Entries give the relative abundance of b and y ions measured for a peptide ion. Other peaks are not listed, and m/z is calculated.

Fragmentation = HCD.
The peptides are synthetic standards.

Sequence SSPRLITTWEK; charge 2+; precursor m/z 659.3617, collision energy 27
(147.113) 71 (y1)
(175.071) 7 (b2)
(276.155) 46 (y2)
(428.225) 8 (b4)
(462.235) 25 (y3)
(521.788) 6 (b9++)
(541.309) 6 (b5)
(563.282) 16 (y4)
(572.330) 38 (y9++)
(615.846) 3 (y10++)
(654.393) 30 (b6)
(664.330) 23 (y5)
(755.441) 21 (b7)
(777.414) 4 (y6)
(856.489) 49 (b8)
(890.498) 5 (y7)
(1042.568) 67 (b9)
(1143.652) 18 (y9)
(1171.611) 100 (b10)

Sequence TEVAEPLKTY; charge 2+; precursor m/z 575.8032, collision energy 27
(182.081) 9 (y1)
(231.098) 100 (b2)
(283.129) 14 (y2)
(311.184) 1 (y5++)
(330.166) 30 (b3)
(375.705) 1 (y6++)
(401.203) 12 (b4)
(411.224) 15 (y3)
(434.742) 1 (b8++)
(460.758) 4 (y8++)
(485.266) 1 (b9++)
(524.308) 2 (y4)
(525.279) 1 (y9++)
(530.246) 8 (b5)
(621.361) 51 (y5)
(627.298) 1 (b6)
(740.383) 2 (b7)
(750.403) 12 (y6)
(821.440) 27 (y7)
(868.477) 2 (b8)
(920.509) 26 (y8)
(969.525) 4 (b9)
(1049.551) 1 (y9)

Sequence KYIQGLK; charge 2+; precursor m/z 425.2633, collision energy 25
(147.113) 15 (y1)
(260.197) 3 (y2)
(292.166) 3 (b2)
(317.218) 10 (y3)
(405.250) 3 (b3)
(445.277) 11 (y4)
(533.308) 1 (b4)
(558.361) 46 (y5)
(590.330) 3 (b5)
(703.414) 11 (b6)
(721.424) 100 (y6)

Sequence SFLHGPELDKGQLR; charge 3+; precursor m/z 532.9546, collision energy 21
(175.119) 5 (y1)
(235.108) 34 (b2)
(301.193) 20 (y5++)
(348.192) 10 (b3)
(358.706) 6 (y6++)
(415.248) 18 (y7++)
(441.229) 1 (b8++)
(473.283) 18 (y4)
(485.251) 27 (b4)
(498.743) 5 (b9++)
(528.296) 16 (y9++)
(542.272) 6 (b5)
(556.807) 100 (y10++)
(601.378) 4 (y5)
(625.336) 97 (y11++)
(681.878) 45 (y12++)
(711.872) 3 (b13++)
(716.405) 3 (y6)
(755.412) 1 (y13++)
(768.367) 13 (b7)
(881.452) 4 (b8)
(996.479) 8 (b9)

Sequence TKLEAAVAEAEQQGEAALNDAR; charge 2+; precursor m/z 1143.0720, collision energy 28
(175.119) 10 (y1)
(230.150) 17 (b2)
(246.156) 39 (y2)
(343.234) 10 (b3)
(361.183) 6 (y3)
(472.277) 13 (b4)
(475.226) 23 (y4)
(543.314) 18 (b5)
(588.310) 22 (y5)
(614.351) 36 (b6)
(659.347) 22 (y6)
(713.419) 67 (b7)
(730.384) 30 (y7)
(784.456) 30 (b8)
(859.427) 8 (y8)
(913.499) 29 (b9)
(916.448) 42 (y9)
(984.536) 22 (b10)
(1044.507) 25 (y10)
(1092.548) 5 (y21++)
(1113.579) 20 (b11)
(1172.565) 37 (y11)
(1241.637) 14 (b12)
(1301.608) 39 (y12)
(1369.696) 15 (b13)
(1372.645) 58 (y13)
(1426.717) 3 (b14)
(1501.688) 46 (y14)
(1555.760) 12 (b15)
(1572.725) 100 (y15)
(1626.797) 6 (b16)
(1671.793) 38 (y16)
(1697.834) 8 (b17)
(1742.830) 27 (y17)
(1810.918) 5 (b18)
(1813.868) 16 (y18)
(1924.961) 3 (b19)
(1942.910) 5 (y19)